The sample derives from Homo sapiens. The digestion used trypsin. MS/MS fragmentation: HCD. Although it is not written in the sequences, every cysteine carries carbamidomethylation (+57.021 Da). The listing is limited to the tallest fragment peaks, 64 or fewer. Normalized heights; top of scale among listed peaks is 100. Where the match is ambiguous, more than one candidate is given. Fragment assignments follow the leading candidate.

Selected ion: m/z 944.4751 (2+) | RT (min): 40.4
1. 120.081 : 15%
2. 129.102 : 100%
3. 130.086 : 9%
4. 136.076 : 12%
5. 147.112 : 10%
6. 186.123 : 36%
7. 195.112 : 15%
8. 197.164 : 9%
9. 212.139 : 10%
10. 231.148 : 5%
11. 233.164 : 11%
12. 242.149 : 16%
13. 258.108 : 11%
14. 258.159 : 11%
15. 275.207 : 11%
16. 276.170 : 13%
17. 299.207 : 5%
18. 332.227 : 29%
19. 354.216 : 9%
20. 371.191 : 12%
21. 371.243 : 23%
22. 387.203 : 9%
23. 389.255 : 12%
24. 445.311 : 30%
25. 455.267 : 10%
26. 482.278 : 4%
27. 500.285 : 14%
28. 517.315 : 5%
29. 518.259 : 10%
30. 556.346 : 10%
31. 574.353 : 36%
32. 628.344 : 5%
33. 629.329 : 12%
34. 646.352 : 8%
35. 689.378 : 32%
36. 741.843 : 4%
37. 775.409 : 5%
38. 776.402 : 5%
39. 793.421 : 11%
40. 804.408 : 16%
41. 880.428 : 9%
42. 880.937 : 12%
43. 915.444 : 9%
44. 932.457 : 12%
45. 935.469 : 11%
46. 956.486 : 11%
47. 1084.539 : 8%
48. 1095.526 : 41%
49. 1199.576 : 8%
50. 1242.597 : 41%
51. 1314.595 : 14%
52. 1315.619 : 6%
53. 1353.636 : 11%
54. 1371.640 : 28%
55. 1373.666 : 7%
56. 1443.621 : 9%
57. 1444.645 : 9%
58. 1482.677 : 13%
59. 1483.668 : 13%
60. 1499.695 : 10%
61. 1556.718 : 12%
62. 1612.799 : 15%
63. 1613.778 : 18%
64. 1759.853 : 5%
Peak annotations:
* 129.102 = y1-18
* 1095.526 = y9
* 1242.597 = y10
* 574.353 = y5
* 186.123 = internal-GK
* 689.378 = y6
* 445.311 = y4
* 332.227 = y3
* 1371.640 = y11
* 371.243 = b3-18
* 804.408 = y7
* 242.149 = internal-LQ
* 120.081 = immonium F
* 1612.799 = y13
* 500.285 = b4-17
* 1314.595 = b10
* 1483.668 = y12-17 isotope
* 1482.677 = y12-17
* 276.170 = b2
* 629.329 = b5-17
* 371.191 = internal-LQE
* 136.076 = immonium Y
* 880.937 = y14(2+) isotope
* 389.255 = b3
* 932.457 = y8
* 1556.718 = b12
* 275.207 = y2
* 956.486 = b7
* 793.421 = b6
* 258.159 = b2-18
* 1353.636 = y11-18
* 935.469 = p-18(2+)
* 258.108 = internal-QE
* 1499.695 = y12
* 147.112 = y1
* 518.259 = internal-FLQE
* 556.346 = y5-18
* 130.086 = y1-17
* 880.428 = y14(2+)
* 1443.621 = b11
* 915.444 = y8-17
* 1199.576 = b9
* 1084.539 = b8
* 646.352 = b5
* 775.409 = b6-18
* 628.344 = b5-18
* 1759.853 = y14
* 299.207 = internal-LGK
* 517.315 = b4
* 776.402 = b6-17
* 741.843 = y12-17(2+)
Assignment: KFLQEFYQDDELGKK, 99%
Modified residues: none
Molecular formula: C87H130N20O27
Calculated mass: 1886.9414 Da
Mass error: -3.1 ppm
From protein: DNA replication licensing factor MCM7 (MCM7, P33993)
Position in protein: 15-29
Organism: Homo sapiens
Observed mass: 1886.936 Da